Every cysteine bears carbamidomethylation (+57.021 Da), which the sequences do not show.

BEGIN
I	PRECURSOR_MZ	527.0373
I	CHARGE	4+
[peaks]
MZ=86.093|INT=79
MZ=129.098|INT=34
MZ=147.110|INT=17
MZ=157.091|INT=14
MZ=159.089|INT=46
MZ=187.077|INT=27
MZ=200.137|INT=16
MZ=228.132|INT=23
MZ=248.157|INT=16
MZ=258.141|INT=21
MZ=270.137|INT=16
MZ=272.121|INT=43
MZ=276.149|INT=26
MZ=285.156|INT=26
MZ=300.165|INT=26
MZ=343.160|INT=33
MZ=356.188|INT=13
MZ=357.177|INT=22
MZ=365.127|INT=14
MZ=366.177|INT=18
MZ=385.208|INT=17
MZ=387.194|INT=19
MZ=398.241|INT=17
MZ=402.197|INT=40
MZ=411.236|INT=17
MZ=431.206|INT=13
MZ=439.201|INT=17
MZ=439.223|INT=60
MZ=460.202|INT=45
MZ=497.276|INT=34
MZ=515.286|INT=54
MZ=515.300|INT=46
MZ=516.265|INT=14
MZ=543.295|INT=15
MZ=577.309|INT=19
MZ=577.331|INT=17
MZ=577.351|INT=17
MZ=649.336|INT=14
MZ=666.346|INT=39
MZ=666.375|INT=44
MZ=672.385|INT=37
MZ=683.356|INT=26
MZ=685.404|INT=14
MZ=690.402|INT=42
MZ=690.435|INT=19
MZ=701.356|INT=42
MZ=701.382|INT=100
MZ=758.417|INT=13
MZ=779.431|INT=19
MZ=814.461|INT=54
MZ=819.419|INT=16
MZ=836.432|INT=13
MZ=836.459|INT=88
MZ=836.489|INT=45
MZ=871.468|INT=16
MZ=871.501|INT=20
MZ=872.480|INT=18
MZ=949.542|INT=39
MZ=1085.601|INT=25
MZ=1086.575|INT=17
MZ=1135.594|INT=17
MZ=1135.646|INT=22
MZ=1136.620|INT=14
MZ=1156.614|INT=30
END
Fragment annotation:
147.11,y1
159.09,imm W
258.14,b5++
285.16,int(GLN)
343.16,int(GVDA)
357.18,int(DALG)
385.21,int(LGVD)
398.24,int(LGLN)
402.20,b4
439.22,y3
497.28,b5-H2O
515.29,b5
543.30,b10++
666.35,y5
683.36,b6-H2O
701.36,b6
779.43,y6
814.46,b7
819.42,y7-NH3
836.46,y7
871.47,b8
949.54,y8
1135.59,y10
1156.61,b11
Proposed peptide: KGTDLWLGVDALGLNIYEK, probability 90%
Mods: none; Elemental formula: C97H153N23O29; Mass error: -0.2 ppm; Cleavages seen: 13 of 18; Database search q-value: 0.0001; Protein match: Ezrin (EZR, P15311); Residues: 212-230; Precursor neutral mass: 2104.120 Da; Order not shown by the fragments: K1-D4, N15-I16, Y17-E18

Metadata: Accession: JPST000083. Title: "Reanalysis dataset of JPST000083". Organism(s): Homo sapiens. Sample conditions: strain: 414C2 induced pluripotent stem cell line; material: cells. The protease used was trypsin. Instrument of acquisition: TripleTOF 5600.